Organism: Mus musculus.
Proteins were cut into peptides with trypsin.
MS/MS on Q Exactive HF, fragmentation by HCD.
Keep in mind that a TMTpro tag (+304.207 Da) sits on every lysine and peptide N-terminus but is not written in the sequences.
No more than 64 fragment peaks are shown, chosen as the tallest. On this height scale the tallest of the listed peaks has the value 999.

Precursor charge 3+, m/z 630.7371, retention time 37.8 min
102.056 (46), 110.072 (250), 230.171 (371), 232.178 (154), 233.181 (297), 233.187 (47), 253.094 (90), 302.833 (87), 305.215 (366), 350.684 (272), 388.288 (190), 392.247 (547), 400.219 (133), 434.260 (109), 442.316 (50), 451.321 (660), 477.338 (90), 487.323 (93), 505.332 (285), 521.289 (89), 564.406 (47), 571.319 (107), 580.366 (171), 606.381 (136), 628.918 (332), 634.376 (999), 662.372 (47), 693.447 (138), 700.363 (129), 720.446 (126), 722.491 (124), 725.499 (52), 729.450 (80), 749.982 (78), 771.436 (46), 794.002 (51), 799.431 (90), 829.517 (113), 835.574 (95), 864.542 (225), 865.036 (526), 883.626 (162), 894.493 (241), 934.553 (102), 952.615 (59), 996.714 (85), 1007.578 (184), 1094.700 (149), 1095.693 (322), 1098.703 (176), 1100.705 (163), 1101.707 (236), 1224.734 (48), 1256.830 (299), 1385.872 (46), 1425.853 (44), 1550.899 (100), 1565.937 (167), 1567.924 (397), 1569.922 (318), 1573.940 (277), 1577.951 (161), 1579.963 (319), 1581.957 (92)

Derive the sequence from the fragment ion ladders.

Precursor (3+) at m/z 630.7371: neutral mass 1889.189 Da.

y ladder as read from the C-terminus, with water plus a proton (19.018) as the base:
y1 451.321: +432.303 = K(+304.21)
y2 883.626: +432.305 = K(+304.21)
y3 996.714: +113.088 = L/I
y5 1256.830: +260.116 = a mass that would fit L/I + M(+15.99), or P + Y
y6 1385.872: +129.042 = E
Difference between MH+ and the last y ion: 504.32 = a mass that would fit L/I + S, or T + V, after taking off the terminal +304.21

b ladder from the N-terminus, baseline proton = 1.007:
b1 392.247: +391.240 = S with the terminal +304.21
b2 505.332: +113.085 = L/I
b3 634.376: +129.044 = E
b5 894.493: +260.117 = a mass that would fit L/I + M(+15.99), or P + Y
b6 1007.578: +113.085 = L/I
(MH+ - H2O) less the final b ion: 864.61 = a gap consistent with K(+304.21) + K(+304.21)

The steps fix SLE<260.117>LKK, where a mass stands for residues that they leave open. Each L may be isoleucine.

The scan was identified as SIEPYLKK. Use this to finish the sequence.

The gap of 260.117 is PY, calculated 260.116.
Peptide mass: 1889.181 Da (calculated).

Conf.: very high
Ion assignments: y1 (451.321) | y2 (883.626) | y2++ (442.316) | y3 (996.714) | y5 (1256.830) | y5++ (628.918) | y6 (1385.872) | y7++ (749.982) | b1 (392.247) | b2 (505.332) | b3 (634.376) | b5 (894.493) | b6 (1007.578) | b7++ (720.446) | b2-H2O (487.323) | a2 (477.338) | a3 (606.381) | imm E (102.056) | cleaved tag (305.215)